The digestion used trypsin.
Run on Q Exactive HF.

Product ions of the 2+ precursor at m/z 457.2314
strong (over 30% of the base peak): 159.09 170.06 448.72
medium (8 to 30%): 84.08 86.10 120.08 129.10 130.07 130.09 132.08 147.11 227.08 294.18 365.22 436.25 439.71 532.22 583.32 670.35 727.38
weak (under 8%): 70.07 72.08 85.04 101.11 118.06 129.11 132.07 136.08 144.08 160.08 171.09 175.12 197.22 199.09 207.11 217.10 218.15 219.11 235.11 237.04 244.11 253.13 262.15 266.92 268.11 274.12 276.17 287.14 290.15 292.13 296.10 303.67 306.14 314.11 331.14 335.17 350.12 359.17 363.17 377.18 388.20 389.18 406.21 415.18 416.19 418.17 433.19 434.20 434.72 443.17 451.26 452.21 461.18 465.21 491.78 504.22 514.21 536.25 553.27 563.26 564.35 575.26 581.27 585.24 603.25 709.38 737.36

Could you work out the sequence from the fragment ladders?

The precursor at m/z 457.2314, charge 2+, has a neutral mass of 912.448 Da.

y ladder as read from the C-terminus, with water plus a proton (19.018) as the base:
y1 147.11: +128.09 = K
y2 294.18: +147.07 = F
y3 365.22: +71.04 = A
y4 436.25: +71.03 = A
y5 583.32: +147.07 = F
y6 670.35: +87.03 = S
y7 727.38: +57.03 = G
Gap from the last y ion to MH+: 186.08 = W

We read the b series from the N-terminus, starting from a proton (1.007):
b2 244.11: +243.10 = a gap, perhaps D + K, or D + Q, or E + N, or G + W
b3 331.14: +87.03 = S

It matches WGSFAAFK, which is 912.449 Da by calculation.

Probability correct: 99%
Fragment annotation: 147.11 y1, 294.18 y2, 365.22 y3, 436.25 y4, 583.32 y5, 670.35 y6, 727.38 y7, 244.11 b2, 331.14 b3, 129.10 y1-18, 130.09 y1-17, 276.17 y2-18, 448.72 prec-17(2+), 219.11 internal FA, 274.12 internal GSF-18, 290.15 internal FAA, 292.13 internal GSF, 306.14 internal SFA, 363.17 internal GSFA, 377.18 internal SFAA, 84.08 imm(K-17), 101.11 imm(K), 120.08 imm(F), 159.09 imm(W)